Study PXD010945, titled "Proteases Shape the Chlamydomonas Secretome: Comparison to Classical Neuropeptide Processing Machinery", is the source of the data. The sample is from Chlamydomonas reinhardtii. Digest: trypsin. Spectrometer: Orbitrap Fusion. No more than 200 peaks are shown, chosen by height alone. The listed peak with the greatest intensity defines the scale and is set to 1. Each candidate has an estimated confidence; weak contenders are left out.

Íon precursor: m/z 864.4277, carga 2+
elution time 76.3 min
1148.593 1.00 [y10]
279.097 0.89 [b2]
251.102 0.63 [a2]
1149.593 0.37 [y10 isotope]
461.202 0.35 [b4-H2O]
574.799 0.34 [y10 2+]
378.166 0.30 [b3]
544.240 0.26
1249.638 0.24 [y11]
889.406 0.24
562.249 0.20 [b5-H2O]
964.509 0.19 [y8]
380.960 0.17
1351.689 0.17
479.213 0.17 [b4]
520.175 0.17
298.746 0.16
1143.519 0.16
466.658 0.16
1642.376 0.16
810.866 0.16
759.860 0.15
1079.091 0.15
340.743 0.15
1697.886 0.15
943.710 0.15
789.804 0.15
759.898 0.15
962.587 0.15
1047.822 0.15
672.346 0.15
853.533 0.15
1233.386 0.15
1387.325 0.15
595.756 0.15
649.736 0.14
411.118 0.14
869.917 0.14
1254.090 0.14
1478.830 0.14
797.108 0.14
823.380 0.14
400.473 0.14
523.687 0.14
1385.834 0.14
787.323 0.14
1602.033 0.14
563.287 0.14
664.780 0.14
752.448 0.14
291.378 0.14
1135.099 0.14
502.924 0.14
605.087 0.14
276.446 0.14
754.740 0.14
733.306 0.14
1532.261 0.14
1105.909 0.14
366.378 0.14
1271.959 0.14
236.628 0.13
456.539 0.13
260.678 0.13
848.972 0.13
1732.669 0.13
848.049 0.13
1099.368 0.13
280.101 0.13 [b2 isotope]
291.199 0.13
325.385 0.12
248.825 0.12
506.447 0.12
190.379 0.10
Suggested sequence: DYVTTPSGLQYQDIK
Match confidence: very likely
Alternatives: -
Formula: C77H118N18O27 | Calculated mass: 1726.8414 Da | Precursor error: -0.3 ppm | Bond coverage: 5 of 14 | Protein match: peptidylprolyl isomerase (CHLRE_12g534700v5, A0A2K3D521) | Protein's organism: Chlamydomonas reinhardtii | Order not shown by the fragments: D1-Y2, P6-S7, G8-K15